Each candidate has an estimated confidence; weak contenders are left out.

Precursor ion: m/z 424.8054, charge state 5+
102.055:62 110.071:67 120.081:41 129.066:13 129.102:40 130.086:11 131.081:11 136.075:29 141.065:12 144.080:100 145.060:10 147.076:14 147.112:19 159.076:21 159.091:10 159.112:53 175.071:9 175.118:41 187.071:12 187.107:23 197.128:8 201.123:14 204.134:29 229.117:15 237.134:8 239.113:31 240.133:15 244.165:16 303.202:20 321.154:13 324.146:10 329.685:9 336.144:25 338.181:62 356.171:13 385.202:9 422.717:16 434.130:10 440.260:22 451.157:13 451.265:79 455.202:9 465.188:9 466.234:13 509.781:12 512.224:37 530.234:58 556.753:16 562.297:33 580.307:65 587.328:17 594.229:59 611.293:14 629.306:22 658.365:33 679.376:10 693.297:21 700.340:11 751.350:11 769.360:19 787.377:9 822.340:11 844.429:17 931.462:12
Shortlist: {"HTFSGVASVESSSGEAFHVGK": 0.99}
Elemental formula: C92H138N26O32; Bonds covered: 13 of 20; Residues whose order the peaks leave open: H1-T2, F3-G5, V9-S12, G14-E15
Matched peaks:
  102.06 immonium E
  110.07 immonium H
  120.08 immonium F
  129.10 y1-H2O
  130.09 y1-NH3
  147.11 y1
  187.11 y2-NH3
  204.13 y2
  239.11 b2
  303.20 y3
  329.69 y6++
  356.17 AFH internal
  385.20 y7-H2O++
  422.72 y8++
  440.26 y4
  455.20 b4-H2O
  466.23 y9++
  512.22 b5-H2O
  530.23 b5
  587.33 y5
  611.29 b6-H2O
  629.31 b6
  658.37 y6
  700.34 b7
  769.36 b8-H2O
  787.38 b8
  844.43 y8
  931.46 y9

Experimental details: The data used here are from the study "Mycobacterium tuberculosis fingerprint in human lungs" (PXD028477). Species listed for the study: Homo sapiens and Mycobacterium tuberculosis H37Rv. The sample: material: exhaled breath condensate; extract: total protein, trypsin digest. Proteolysis: trypsin. Measurements were performed with Q Exactive HF-X as the instrument.